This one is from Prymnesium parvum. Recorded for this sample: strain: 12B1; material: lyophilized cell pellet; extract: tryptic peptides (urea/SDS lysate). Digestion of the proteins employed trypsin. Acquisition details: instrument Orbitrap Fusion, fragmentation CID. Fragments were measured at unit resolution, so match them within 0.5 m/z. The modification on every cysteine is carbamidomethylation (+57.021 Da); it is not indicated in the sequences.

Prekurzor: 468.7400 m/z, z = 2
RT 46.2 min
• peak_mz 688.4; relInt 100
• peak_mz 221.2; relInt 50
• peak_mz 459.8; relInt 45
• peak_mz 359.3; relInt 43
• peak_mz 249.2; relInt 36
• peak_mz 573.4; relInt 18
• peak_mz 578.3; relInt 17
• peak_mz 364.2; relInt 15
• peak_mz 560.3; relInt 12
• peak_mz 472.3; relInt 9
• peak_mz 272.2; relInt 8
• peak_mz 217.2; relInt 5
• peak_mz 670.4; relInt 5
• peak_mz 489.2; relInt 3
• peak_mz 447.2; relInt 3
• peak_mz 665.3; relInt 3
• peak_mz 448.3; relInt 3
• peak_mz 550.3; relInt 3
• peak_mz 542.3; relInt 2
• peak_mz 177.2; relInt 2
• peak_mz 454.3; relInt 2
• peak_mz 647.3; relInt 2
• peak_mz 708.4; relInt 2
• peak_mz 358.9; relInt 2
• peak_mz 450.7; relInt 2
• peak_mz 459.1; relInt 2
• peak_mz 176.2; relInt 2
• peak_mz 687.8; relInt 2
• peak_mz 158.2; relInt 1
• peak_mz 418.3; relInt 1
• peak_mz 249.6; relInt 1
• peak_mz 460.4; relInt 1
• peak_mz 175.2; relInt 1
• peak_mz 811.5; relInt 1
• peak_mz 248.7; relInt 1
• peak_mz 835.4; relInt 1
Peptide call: TFDTISPR [0.99]
PTMs: none
Calculated monoisotopic mass: 935.4712 Da
Precursor error: -6.2 ppm
Intensity explained: 90%
Source protein: Amine oxidase (AB1Y20_022951, A0AB34JET0)
Residues: 155-162
Organism: Prymnesium parvum
Neutral mass: 935.465 Da
Stretches of unproven order: T1-F2
Peak labels:
175.2,y1
272.2,y2
359.3,y3
472.3,y4
573.4,y5
688.4,y6
249.2,b2
364.2,b3
578.3,b5
665.3,b6
670.4,y6-18
447.2,b4-18
560.3,b5-18
221.2,a2
550.3,a5
459.8,p-18(2+)